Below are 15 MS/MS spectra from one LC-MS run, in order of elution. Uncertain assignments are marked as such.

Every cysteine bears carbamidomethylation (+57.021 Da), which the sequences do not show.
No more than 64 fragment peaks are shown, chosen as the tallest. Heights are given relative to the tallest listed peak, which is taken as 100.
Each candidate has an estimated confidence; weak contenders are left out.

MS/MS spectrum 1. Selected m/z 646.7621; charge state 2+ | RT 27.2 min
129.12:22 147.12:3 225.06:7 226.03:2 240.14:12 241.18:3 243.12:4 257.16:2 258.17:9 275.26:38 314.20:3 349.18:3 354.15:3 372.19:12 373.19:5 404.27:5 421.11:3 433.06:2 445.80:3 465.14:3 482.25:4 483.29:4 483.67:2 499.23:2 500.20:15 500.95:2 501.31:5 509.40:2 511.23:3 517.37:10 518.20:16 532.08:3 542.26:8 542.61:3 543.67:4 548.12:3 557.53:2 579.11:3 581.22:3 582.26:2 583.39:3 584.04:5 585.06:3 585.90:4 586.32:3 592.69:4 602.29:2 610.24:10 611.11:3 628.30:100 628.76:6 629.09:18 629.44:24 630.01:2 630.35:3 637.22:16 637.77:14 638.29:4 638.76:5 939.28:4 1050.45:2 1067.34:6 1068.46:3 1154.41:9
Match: HSQASSDDDSSR as its M+1 isotope
Confidence: moderate
Identified fragments:
y3 349.18
y5 579.11
y9 939.28
y10 1067.34
y11 1154.41
b2 225.06
b5 511.23
y10-NH3 1050.45
b6-NH3 581.22
p-H2O²⁺ 637.22
y10 M+1 1068.46

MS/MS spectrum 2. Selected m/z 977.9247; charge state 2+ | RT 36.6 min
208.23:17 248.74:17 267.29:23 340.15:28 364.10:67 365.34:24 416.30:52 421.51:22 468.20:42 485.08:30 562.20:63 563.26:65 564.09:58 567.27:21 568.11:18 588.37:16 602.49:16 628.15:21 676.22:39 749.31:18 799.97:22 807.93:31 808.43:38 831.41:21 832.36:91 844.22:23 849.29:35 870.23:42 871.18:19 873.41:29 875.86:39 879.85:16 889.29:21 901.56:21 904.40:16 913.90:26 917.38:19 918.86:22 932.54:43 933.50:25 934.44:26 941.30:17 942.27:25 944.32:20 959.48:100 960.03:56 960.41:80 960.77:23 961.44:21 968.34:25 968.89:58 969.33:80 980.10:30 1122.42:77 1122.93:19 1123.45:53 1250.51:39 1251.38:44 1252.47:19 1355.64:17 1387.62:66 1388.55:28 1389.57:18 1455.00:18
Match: SHDGAVHKPYNCSHCGK as its M+1 isotope
Confidence: very strong
Modifications: only the fixed ones
Share of listed intensity explained: 30%
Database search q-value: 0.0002
From protein: Myc-associated zinc finger protein (Maz, P56671)
Residues: 328-344
Identified fragments:
y3 364.10
y5 588.37
y9 1122.42
y9²⁺ 562.20
y10 1250.51
y11 1387.62
y14²⁺ 807.93
b3 340.15
b5 468.20
b6 567.27
b8 832.36
b15²⁺ 875.86
b16²⁺ 904.40
y7-H2O 844.22
p-H2O²⁺ 968.34
y11 M+1 1388.55

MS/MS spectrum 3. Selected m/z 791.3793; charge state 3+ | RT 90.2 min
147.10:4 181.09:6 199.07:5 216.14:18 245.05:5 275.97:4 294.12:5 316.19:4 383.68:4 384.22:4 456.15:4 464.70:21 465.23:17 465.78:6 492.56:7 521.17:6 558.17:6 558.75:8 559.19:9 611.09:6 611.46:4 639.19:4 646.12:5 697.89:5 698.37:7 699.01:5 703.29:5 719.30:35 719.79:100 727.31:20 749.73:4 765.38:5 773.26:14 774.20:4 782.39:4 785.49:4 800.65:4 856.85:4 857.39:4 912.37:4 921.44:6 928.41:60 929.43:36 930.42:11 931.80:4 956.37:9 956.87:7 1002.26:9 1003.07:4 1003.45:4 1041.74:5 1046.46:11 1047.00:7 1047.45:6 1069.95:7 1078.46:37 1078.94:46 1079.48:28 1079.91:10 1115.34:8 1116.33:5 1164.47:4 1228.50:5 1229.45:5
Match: SQPM[+15.9949]AQDSGPSDLLPNGDLEKR as its M+1 isotope
Confidence: strong
Modifications: oxidation on M4
Share of listed intensity explained: 44%
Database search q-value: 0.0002
From protein: DNA (cytosine-5)-methyltransferase 3A (Dnmt3a, O88508)
Residues: 72-93
Identified fragments:
y8 928.41
y8²⁺ 464.70
y9 1041.74
y13²⁺ 727.31
y18²⁺ 956.37
y20²⁺ 1078.94
y20³⁺ 719.79
b2 216.14
b2-NH3 199.07
y8 M+1 929.43

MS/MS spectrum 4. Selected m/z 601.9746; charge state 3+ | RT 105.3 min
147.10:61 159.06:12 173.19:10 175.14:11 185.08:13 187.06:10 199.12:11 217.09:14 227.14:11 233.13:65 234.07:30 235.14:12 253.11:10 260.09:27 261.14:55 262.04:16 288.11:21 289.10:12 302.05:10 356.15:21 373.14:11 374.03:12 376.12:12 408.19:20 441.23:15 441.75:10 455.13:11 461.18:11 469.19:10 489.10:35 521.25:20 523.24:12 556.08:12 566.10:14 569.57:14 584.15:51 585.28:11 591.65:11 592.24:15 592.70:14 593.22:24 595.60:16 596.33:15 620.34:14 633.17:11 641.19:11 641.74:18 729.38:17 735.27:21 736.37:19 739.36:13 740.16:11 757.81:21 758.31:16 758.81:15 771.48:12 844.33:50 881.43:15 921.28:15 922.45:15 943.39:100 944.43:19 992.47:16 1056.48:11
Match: TWKDHAAAWDVIFNK as its M+2 isotope
Confidence: very strong
Modifications: none
Share of listed intensity explained: 32%
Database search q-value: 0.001
From protein: Cholesterol side-chain cleavage enzyme, mitochondrial (Cyp11a1, Q9QZ82)
Residues: 259-273
Identified fragments:
y1 147.10
y2 261.14
y3 408.19
y4 521.25
y5 620.34
y6 735.27
y7²⁺ 461.18
y8 992.47
y13²⁺ 757.81
b2 288.11
b6 739.36
b8 881.43
b8²⁺ 441.23
b10²⁺ 592.24
b11²⁺ 641.74
b13²⁺ 771.48
a2 260.09
p-H2O³⁺ 595.60
W immonium 159.06

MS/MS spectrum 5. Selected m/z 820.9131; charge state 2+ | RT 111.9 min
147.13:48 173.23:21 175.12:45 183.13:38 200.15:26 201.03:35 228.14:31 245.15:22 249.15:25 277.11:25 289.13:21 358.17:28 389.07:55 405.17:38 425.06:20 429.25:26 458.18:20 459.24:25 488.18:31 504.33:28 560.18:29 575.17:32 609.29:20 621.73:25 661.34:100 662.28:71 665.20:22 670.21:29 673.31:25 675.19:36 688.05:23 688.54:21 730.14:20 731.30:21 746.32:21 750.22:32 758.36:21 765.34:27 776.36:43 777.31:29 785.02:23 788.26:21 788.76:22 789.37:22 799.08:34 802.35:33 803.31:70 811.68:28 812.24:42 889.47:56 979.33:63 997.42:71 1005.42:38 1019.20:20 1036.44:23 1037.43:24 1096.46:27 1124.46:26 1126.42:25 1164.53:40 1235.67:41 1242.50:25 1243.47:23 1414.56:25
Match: FEQAQM[+15.9949]LDPYLIR as its M+1 isotope
Confidence: very strong
Modifications: oxidation on M6
Share of listed intensity explained: 33%
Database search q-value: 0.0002
From protein: Anaphase-promoting complex subunit 7 (Anapc7, Q9WVM3)
Residues: 260-272
Identified fragments:
y1 175.12
y5 661.34
y6 776.36
y6²⁺ 389.07
y7 889.47
y8 1036.44
y9 1164.53
y10 1235.67
b2 277.11
b3 405.17
b8 979.33
y6-H2O 758.36
y10-H2O²⁺ 609.29
y11-H2O²⁺ 673.31
b4-H2O 458.18
b4-NH3 459.24
a2 249.15
p-H2O²⁺ 811.68

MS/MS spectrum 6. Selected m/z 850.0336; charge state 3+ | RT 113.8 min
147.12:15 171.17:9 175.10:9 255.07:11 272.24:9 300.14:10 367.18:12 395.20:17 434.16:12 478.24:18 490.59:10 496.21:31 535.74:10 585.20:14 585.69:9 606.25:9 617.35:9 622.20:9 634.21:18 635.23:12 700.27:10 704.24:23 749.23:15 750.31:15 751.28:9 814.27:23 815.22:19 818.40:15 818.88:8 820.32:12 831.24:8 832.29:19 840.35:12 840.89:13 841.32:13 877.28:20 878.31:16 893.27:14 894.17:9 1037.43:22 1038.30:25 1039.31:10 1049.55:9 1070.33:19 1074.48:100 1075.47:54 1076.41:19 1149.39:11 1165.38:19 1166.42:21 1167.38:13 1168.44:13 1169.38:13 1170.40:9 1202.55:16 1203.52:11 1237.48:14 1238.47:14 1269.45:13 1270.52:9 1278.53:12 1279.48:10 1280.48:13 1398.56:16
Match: DGPWDAEAEVAAGEGAGAGSGGGATACR as its M+1 isotope
Confidence: moderate
Identified fragments:
y1 175.10
y8 749.23
y10 893.27
y14 1149.39
y15 1278.53
y17²⁺ 704.24
b10 1070.33
b13 1269.45
b14 1398.56
y13-H2O 1074.48
b18-H2O²⁺ 818.88
a8 814.27
y10 M+1 894.17
y13-H2O M+1 1075.47
b13 M+1 1270.52
y15 M+1 1279.48

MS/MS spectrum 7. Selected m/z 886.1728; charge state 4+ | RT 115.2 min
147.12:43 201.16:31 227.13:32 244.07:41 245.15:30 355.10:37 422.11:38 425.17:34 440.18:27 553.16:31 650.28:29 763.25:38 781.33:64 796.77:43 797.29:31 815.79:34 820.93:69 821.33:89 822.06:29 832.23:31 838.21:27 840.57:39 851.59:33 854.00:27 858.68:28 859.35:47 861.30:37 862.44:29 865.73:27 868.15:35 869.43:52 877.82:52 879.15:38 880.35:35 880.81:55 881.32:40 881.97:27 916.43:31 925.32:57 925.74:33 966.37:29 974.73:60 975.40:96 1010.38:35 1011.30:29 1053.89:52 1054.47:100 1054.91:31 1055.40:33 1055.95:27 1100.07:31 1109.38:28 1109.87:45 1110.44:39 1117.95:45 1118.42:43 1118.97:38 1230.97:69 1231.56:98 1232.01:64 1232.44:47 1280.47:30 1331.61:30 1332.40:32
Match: ENPVLDIVSNPEQSAVEQGDSNSSFN[+0.9840]EHLKEK
Confidence: very weak
Lower-ranked matches: ENPVLDIVSNPEQSAVEQGDSN[+0.9840]SSFNEHLKEK - very weak; ENPVLDIVSNPEQSAVEQ[+0.9840]GDSNSSFNEHLKEK - very weak
Too few site-determining ions to place the modification firmly.
Identified fragments under the best match:
y1 147.12
y16²⁺ 925.32
y18²⁺ 1010.38
y19²⁺ 1054.47
y20²⁺ 1117.95
y22²⁺ 1230.97
y22³⁺ 821.33
y23³⁺ 859.35
y24²⁺ 1331.61
b2 244.07
b4 440.18
b5 553.16
b7 781.33
b16-H2O²⁺ 838.21
b6-H2O or y17³⁺ 650.28
b18²⁺ or y17²⁺ 975.40
y20-H2O²⁺ or y20-NH3²⁺ 1109.38

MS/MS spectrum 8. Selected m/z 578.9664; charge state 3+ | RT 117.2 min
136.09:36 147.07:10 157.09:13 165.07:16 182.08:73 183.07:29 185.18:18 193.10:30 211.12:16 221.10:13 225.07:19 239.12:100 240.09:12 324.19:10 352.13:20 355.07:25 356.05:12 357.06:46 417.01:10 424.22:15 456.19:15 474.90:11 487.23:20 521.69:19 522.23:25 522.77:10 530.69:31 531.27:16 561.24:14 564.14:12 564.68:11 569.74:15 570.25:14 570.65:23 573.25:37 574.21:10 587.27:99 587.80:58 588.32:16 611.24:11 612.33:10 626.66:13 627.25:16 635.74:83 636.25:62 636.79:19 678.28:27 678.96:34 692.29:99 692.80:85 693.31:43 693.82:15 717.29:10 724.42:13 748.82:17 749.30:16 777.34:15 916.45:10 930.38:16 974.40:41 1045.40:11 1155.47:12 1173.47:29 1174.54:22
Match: SHQDSHPLASLPLLGY
Confidence: very strong
Modifications: none
Share of listed intensity explained: 42%
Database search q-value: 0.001
From protein: FERM, ARHGEF and pleckstrin domain-containing protein 1 (Farp1, F8VPU2)
Residues: 969-984
Identified fragments:
y1 182.08
y2 239.12
y3 352.13
b2 225.07
b9²⁺ 487.23
b10²⁺ 530.69
b11 1173.47
b11²⁺ 587.27
b12²⁺ 635.74
b13²⁺ 692.80
b14²⁺ 748.82
b15²⁺ 777.34
y2-H2O 221.10
b10-H2O²⁺ 521.69
p-H2O³⁺ 573.25
Y immonium 136.09
b11 M+1 1174.54

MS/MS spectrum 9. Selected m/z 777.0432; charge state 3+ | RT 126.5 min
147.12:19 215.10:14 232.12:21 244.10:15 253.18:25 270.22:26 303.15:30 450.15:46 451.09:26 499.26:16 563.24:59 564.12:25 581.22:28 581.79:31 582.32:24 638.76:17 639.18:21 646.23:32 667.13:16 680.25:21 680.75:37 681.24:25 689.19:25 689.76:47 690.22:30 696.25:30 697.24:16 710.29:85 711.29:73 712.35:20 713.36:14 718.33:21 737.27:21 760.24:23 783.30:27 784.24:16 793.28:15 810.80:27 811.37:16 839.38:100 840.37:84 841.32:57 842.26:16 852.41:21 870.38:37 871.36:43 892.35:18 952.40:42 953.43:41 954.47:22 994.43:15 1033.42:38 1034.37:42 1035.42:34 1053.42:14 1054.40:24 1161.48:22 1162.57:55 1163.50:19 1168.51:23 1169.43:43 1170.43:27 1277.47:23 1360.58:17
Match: LRPDVN[+0.9840]SSYQDTLEFLM[+15.9949]AGR
Confidence: moderate
Identified fragments:
y2 232.12
y3 303.15
y4 450.15
y5 563.24
y6 710.29
y7 839.38
y8 952.40
y9 1053.42
y10 1168.51
b2 270.22
b6 696.25
b7 783.30
b8 870.38
b9 1033.42
b10 1161.48
b11²⁺ 639.18
b12²⁺ 689.76
b14²⁺ 810.80
y2-NH3 215.10
b2-NH3 253.18
b8-H2O 852.41
b12-NH3 1360.58
b12-H2O²⁺ 680.25
b5 or b10²⁺ 581.22
b13-NH3²⁺ or b13-H2O²⁺ 737.27
y5 M+1 564.12
b6 M+1 697.24
b7 M+1 784.24

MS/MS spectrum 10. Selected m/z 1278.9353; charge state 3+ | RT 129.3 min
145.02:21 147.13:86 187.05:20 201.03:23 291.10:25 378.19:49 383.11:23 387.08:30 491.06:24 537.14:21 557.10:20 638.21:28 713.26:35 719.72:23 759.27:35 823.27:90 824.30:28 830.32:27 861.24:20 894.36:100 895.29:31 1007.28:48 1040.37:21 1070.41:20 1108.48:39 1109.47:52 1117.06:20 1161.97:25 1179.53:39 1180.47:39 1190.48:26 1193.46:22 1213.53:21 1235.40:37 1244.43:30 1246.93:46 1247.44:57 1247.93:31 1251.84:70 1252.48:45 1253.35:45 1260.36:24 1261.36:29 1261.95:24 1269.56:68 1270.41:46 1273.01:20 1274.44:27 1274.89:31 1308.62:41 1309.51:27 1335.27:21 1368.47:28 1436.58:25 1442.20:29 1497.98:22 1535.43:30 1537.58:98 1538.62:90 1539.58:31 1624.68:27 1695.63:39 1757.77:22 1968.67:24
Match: DAEALAAAQQHFNAVSAGLSSNEDGAEATLAGQM[+15.9949]IACK as its M+1 isotope
Confidence: strong
Lower-ranked matches: DAEALAAAQQHFNAVSAGLSSN[+0.9840]EDGAEATLAGQM[+15.9949]IACK - very weak
Deamidation and a 13C precursor both add about 1 Da.
Modifications: oxidation on M34
Share of listed intensity explained: 49%
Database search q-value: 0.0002
From protein: Structural maintenance of chromosomes protein 2 (Smc2, Q8CG48)
Residues: 369-406
Identified fragments under the best match:
y1 147.13
y3 378.19
y4 491.06
y5 638.21
y7 823.27
y8 894.36
y9 1007.28
y10 1108.48
y11 1179.53
y12 1308.62
y14 1436.58
y19 1968.67
y21²⁺ 1070.41
b2 187.05
b4 387.08
b8 713.26
b12 1253.35
b14²⁺ 719.72
b15 1537.58
b16 1624.68
b17 1695.63
b24-H2O²⁺ 1190.48
y7 M+1 824.30
y8 M+1 895.29
y12 M+1 1309.51
b15 M+1 1538.62

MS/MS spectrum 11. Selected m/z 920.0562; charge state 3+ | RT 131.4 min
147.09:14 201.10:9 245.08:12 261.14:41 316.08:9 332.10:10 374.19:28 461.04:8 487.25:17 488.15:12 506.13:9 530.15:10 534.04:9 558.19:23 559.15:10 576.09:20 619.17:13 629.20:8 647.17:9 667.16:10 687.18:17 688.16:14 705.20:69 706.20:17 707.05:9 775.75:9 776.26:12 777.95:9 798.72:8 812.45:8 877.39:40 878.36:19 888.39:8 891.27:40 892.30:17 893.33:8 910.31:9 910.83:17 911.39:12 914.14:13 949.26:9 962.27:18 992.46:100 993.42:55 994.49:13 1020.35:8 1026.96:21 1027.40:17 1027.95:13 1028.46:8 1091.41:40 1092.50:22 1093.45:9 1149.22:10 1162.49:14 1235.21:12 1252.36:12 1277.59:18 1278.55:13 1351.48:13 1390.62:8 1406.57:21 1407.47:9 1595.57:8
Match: GNCEDEPM[+15.9949]DSTVEDAVDGDFALINK as its M+1 isotope
Confidence: strong
Modifications: oxidation on M8
Share of listed intensity explained: 64%
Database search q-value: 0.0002
From protein: Arginyl-tRNA--protein transferase 1 (Ate1, Q9Z2A5)
Residues: 109-133
Identified fragments:
y1 147.09
y2 261.14
y3 374.19
y4 487.25
y5 558.19
y8 877.39
y9 992.46
y11 1162.49
y12 1277.59
y13 1406.57
y21²⁺ 1149.22
b3 332.10
b4 461.04
b5 576.09
b6 705.20
b8 949.26
b11 1252.36
b12 1351.48
b14 1595.57
b14²⁺ 798.72
b6-H2O 687.18
b11-NH3 1235.21
b12-H2O²⁺ 667.16
b19²⁺ or y19²⁺ 1026.96
y10 or y20²⁺ 1091.41
y5 M+1 559.15
b6 M+1 706.20
y8 M+1 878.36
y9 M+1 993.42
y12 M+1 1278.55
y13 M+1 1407.47

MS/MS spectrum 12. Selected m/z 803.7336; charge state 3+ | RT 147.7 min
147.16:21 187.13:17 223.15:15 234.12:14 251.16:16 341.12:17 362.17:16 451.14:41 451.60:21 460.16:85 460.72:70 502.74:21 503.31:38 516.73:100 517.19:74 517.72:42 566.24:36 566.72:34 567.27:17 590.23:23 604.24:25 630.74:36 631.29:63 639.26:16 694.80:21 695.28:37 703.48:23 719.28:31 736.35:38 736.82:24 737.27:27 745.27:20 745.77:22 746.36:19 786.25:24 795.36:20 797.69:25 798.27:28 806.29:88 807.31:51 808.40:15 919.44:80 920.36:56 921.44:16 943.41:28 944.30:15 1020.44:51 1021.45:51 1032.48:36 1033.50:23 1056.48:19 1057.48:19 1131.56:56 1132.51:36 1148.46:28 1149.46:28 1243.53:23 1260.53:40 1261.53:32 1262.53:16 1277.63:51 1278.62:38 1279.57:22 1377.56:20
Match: none found

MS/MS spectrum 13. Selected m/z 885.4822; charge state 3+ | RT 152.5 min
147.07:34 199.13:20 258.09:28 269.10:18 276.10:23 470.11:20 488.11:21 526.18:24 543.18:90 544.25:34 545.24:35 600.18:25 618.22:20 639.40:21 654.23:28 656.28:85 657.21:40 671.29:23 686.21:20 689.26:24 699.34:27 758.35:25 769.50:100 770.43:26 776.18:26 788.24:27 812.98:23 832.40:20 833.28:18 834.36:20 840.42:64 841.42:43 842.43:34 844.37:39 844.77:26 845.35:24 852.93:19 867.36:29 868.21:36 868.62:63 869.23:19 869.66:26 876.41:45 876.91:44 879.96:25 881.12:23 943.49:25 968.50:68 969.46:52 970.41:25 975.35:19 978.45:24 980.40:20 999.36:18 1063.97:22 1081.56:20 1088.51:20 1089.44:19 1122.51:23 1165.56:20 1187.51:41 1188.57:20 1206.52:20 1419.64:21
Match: TKEQIVEM[+15.9949]LVQEQLQAILPEAAR as its M+1 isotope
Confidence: very strong
Modifications: oxidation on M8
Share of listed intensity explained: 50%
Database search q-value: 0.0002
From protein: SCAN domain-containing protein 1 (Scand1, Q571L0)
Residues: 144-166
Identified fragments:
y5 543.18
y6 656.28
y7 769.50
y8 840.42
y9 968.50
y10 1081.56
y17²⁺ 978.45
b5 600.18
b6 699.34
b8 975.35
b8²⁺ 488.11
b9 1088.51
b9²⁺ 545.24
b10 1187.51
b16²⁺ 943.49
b17²⁺ 999.36
y5-NH3 526.18
b4-NH3 470.11
b14-H2O²⁺ 834.36
a6 671.29
y5 M+1 544.25
y6 M+1 657.21
y7 M+1 770.43
y8 M+1 841.42
y9 M+1 969.46
b10 M+1 1188.57

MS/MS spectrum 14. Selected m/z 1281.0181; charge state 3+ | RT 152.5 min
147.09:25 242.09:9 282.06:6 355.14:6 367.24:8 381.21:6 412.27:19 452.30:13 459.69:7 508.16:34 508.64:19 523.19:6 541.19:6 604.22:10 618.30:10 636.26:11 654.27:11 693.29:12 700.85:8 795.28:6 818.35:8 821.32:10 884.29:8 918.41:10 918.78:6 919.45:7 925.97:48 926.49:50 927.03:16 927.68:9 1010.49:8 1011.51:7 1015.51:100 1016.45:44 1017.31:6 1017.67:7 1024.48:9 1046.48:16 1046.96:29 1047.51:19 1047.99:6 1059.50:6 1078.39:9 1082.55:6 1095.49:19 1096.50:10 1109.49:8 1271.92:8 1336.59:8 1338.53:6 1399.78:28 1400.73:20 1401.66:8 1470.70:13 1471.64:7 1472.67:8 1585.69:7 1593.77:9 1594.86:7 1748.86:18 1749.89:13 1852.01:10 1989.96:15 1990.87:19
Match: TASLPAIPNPFPELTGAAPGSPPSVAPSSLPPPPSQPPAK as its M+1 isotope
Confidence: strong
Modifications: none
Share of listed intensity explained: 60%
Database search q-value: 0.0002
From protein: Growth factor receptor-bound protein 10 (Grb10, Q60760)
Residues: 76-115
Identified fragments:
y1 147.09
y4 412.27
y8 821.32
y9 918.41
y9²⁺ 459.69
y10 1015.51
y10²⁺ 508.16
y14 1399.78
y14²⁺ 700.85
y15 1470.70
y19²⁺ 926.49
y22²⁺ 1046.96
y23²⁺ 1082.55
y33²⁺ 1593.77
b6 541.19
b7 654.27
b11 1109.49
b18 1748.86
b21 1989.96
b3-H2O 242.09
b4-H2O 355.14
b5-H2O 452.30
b7-H2O 636.26
y10 M+1 1016.45
y14 M+1 1400.73
y15 M+1 1471.64
b18 M+1 1749.89
b21 M+1 1990.87

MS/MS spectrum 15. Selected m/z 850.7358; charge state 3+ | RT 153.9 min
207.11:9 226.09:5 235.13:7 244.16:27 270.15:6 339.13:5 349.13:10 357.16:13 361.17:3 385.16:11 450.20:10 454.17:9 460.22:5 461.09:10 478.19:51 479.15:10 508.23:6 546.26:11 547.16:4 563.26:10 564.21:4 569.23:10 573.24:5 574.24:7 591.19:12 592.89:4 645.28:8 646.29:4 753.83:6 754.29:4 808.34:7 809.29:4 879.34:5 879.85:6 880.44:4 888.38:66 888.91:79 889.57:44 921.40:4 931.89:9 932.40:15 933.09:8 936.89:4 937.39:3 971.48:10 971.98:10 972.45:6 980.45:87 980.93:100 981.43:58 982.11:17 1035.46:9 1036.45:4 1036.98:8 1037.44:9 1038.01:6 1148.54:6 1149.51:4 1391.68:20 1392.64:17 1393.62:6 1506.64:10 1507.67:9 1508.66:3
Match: SFNEIPSPGDN[+0.9840]GWLNLYHFWR
Confidence: moderate
Lower-ranked matches: SFNEIPSPGDNGWLN[+0.9840]LYHFWR - very weak
Too few site-determining ions to place the modification firmly.
From protein: Cholesterol side-chain cleavage enzyme, mitochondrial (Cyp11a1, Q9QZ82)
Residues: 44-64
Identified fragments under the best match:
y2 361.17
y3 508.23
y4 645.28
y5 808.34
y6 921.40
y7 1035.46
y8 1148.54
y10 1391.68
y11 1506.64
y11²⁺ 753.83
y14²⁺ 888.91
y15²⁺ 932.40
y16²⁺ 980.93
y17²⁺ 1037.44
b2 235.13
b3 349.13
b4 478.19
b5 591.19
y16-H2O²⁺ 971.48
b4-H2O 460.22
b5-H2O 573.24
b5-NH3 574.24
a2 207.11
a4 450.20
a5 563.26
b4-NH3 or y6²⁺ 461.09
b4 M+1 479.15
y4 M+1 646.29
y5 M+1 809.29
y7 M+1 1036.45
y10 M+1 1392.64
y11 M+1 1507.67

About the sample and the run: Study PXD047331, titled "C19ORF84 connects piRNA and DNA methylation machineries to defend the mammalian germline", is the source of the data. This sample is of Mus musculus origin. The peptides result from digestion with trypsin. Run on Orbitrap Fusion Lumos, fragmented with HCD. Fragments were measured at unit resolution, so match them within 0.5 m/z.